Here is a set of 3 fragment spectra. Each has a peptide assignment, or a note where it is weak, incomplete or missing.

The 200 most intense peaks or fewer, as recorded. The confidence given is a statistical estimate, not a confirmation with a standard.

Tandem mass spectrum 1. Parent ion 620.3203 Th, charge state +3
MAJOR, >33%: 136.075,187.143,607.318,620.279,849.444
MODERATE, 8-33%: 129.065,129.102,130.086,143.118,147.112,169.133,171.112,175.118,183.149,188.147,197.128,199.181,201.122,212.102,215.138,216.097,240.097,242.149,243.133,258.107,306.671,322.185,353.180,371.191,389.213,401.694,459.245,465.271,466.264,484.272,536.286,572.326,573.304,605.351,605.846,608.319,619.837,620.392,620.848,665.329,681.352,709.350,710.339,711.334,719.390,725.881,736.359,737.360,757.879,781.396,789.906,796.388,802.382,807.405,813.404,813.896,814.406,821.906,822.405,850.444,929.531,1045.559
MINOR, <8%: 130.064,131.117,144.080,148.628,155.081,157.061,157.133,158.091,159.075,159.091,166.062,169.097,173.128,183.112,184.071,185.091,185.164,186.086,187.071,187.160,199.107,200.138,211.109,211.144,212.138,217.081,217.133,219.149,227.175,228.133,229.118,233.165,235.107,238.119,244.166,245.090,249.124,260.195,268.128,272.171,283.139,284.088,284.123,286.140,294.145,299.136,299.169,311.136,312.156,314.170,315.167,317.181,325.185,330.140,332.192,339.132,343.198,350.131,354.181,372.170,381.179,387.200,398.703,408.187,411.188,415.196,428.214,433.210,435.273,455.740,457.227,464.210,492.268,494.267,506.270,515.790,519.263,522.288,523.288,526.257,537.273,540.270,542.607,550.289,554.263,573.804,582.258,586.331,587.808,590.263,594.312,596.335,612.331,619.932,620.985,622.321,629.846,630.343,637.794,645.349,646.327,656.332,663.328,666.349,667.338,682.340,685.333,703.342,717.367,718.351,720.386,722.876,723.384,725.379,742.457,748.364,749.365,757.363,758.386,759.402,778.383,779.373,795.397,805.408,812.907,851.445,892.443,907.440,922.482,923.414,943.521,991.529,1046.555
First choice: EQLLQSNPVLEAFGNAK at M+1 (65%); alternatively EQLLQSN(+0.98)PVLEAFGNAK (20%)
Deamidation and a 13C precursor both add about 1 Da.
Explained peaks, assuming the first:
y1-H2O	129.102
y1-NH3	130.086
y1	147.112
y2-H2O	200.138
y2-NH3	201.122
b2-H2O	240.097
b2	258.107
internal SNP	299.136
internal LEA	314.170
y3-NH3	315.167
internal QSN	330.140
y3	332.192
a3	343.198
b3-H2O	353.180
b3-H2O isotope	354.181
b3	371.191
y4	389.213
b4-H2O	466.264
b4	484.272
y10++	523.288
y5	536.286
y6	607.318
y6 isotope	608.319
b5	612.331
b6-H2O	681.352
b6-NH3	682.340
y7-H2O	718.351
y7	736.359
y7 isotope	737.360
b7-H2O	795.397
b7-NH3	796.388
b7	813.404
b7 isotope	814.406
y8	849.444
y8 isotope	850.444
y8 2nd isotope	851.445
b8-H2O	892.443
y10	1045.559
y10 isotope	1046.555

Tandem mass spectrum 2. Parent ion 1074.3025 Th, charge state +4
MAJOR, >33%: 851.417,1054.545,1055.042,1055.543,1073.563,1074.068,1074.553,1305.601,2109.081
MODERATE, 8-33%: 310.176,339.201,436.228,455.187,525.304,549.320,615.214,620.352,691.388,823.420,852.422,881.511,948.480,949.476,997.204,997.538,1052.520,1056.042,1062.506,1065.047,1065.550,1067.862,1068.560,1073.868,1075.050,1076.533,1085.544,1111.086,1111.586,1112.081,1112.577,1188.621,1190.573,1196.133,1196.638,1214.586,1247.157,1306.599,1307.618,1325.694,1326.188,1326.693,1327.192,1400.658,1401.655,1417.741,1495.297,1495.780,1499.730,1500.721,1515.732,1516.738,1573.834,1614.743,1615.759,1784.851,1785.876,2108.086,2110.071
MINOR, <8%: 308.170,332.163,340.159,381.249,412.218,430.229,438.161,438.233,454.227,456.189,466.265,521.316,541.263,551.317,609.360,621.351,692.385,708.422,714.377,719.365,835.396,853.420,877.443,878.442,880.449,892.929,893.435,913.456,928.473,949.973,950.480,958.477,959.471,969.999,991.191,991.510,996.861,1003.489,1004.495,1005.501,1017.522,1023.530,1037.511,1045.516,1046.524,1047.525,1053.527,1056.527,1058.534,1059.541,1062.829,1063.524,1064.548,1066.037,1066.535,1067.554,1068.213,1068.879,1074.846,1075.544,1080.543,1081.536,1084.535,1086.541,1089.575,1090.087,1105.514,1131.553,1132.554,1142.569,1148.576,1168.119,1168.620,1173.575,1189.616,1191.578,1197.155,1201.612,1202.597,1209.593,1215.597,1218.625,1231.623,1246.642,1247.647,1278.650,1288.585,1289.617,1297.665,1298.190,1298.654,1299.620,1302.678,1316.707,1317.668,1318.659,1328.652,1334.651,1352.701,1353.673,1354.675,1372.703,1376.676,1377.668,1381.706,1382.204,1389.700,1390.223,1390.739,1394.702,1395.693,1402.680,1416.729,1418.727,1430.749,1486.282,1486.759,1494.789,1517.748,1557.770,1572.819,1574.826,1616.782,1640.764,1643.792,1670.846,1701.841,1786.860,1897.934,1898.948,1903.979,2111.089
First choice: GHLQIAAC(+57.02)PNQDPLQGTTGLIPLLGIDVWEHAYYLQYK at M+1 (85%); alternatively none of these (15%)
Calculated monoisotopic mass: 4292.1728 Da
Bond coverage: 28 of 37
Source protein: Superoxide dismutase [Mn], mitochondrial (SOD2, P04179)
Explained peaks:
b3	308.170
y2	310.176
internal PLQ	339.201
internal PNQ	340.159
internal GLIP	381.249
b4	436.228
y3	438.233
internal QDPL	454.227
internal PNQD	455.187
internal PNQD isotope	456.189
a5	521.316
b5	549.320
y4	551.317
internal PLLGID	609.360
b6	620.352
b6 isotope	621.351
b7	691.388
b7 isotope	692.385
y5	714.377
a8	823.420
b8	851.417
b8 isotope	852.422
b8 2nd isotope	853.420
y6	877.443
y6 isotope	878.442
y14++	892.929
y14++ isotope	893.435
b9	948.480
y15++	949.476
y15++ isotope	949.973
y15++ 2nd isotope	950.480
y26+++	996.861
y26+++ isotope	997.204
y26+++ 2nd isotope	997.538
y17++	1054.545
y17++ isotope	1055.042
y17++ 2nd isotope	1055.543
y17++ 3rd isotope	1056.042
b10	1062.506
b21-H2O++	1084.535
y8	1085.544
y8 isotope	1086.541
y18++	1111.086
y18++ isotope	1111.586
y18++ 2nd isotope	1112.081
y18++ 3rd isotope	1112.577
b11	1190.573
b11 isotope	1191.578
y20++	1196.133
y20++ isotope	1196.638
y31+++	1201.612
y9	1214.586
y9 isotope	1215.597
y21++	1246.642
b12-NH3	1288.585
b12	1305.601
b12 isotope	1306.599
y23-H2O++	1316.707
y23++	1325.694
y23++ isotope	1326.188
y23++ 2nd isotope	1326.693
y23++ 3rd isotope	1327.192
b36+++	1328.652
y24++	1389.700
y10	1400.658
y10 isotope	1401.655
y26-NH3++	1486.282
y26++	1494.789
y26++ isotope	1495.297
y11	1499.730
y11 isotope	1500.721
b14	1515.732
b14 isotope	1516.738
b14 2nd isotope	1517.748
y12	1614.743
y12 isotope	1615.759
b15	1643.792
y14	1784.851
y15	1897.934
y15 isotope	1898.948
y17	2108.086
y17 isotope	2109.081
y17 2nd isotope	2110.071
y17 3rd isotope	2111.089

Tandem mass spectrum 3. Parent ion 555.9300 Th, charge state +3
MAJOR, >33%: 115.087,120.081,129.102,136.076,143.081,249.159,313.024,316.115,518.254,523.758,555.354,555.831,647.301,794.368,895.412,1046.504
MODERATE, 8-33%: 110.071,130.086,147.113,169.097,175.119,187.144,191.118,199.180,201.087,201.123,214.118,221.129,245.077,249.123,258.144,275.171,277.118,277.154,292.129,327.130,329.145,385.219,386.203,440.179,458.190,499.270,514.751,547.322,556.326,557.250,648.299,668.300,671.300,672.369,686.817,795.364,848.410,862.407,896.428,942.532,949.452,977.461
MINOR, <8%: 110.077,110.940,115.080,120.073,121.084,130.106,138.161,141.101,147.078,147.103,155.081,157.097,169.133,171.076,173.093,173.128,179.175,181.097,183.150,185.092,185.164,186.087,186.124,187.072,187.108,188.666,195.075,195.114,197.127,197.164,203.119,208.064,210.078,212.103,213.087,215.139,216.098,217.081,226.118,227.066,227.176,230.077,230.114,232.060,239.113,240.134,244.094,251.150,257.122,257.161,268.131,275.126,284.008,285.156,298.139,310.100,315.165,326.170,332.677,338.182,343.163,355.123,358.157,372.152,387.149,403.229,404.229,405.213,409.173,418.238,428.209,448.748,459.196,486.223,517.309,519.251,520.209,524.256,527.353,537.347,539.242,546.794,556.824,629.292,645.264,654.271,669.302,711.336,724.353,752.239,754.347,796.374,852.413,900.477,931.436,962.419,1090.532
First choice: AAAEDVNVTFEDQQK at M+1 (90%)
Calculated monoisotopic mass: 1663.7689 Da
Bond coverage: 12 of 14
Source protein: Prefoldin subunit 4 (PFDN4, Q9NQP4)
Explained peaks:
a2	115.087
immonium F	120.081
immonium F isotope	121.084
y1-H2O	129.102
y1-NH3	130.086
y1-H2O isotope	130.106
b2	143.081
y1	147.113
a3	186.124
b3	214.118
y2-H2O	257.161
y2-NH3	258.144
y2	275.171
a4	315.165
internal AED	316.115
internal DVN	329.145
b4	343.163
internal DQQ	372.152
y3-H2O	385.219
y3-NH3	386.203
internal AAED	387.149
y3	403.229
b5-H2O	440.179
b5	458.190
b5 isotope	459.196
y4	518.254
b6-H2O	539.242
y5-H2O	629.292
y5	647.301
y5 isotope	648.299
b7-NH3	654.271
b7	671.300
y6	794.368
y6 isotope	795.364
y6 2nd isotope	796.374
y7	895.412
y8-NH3	977.461

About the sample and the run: Material from Homo sapiens was analysed. Protease used: trypsin. Fragmentation by HCD.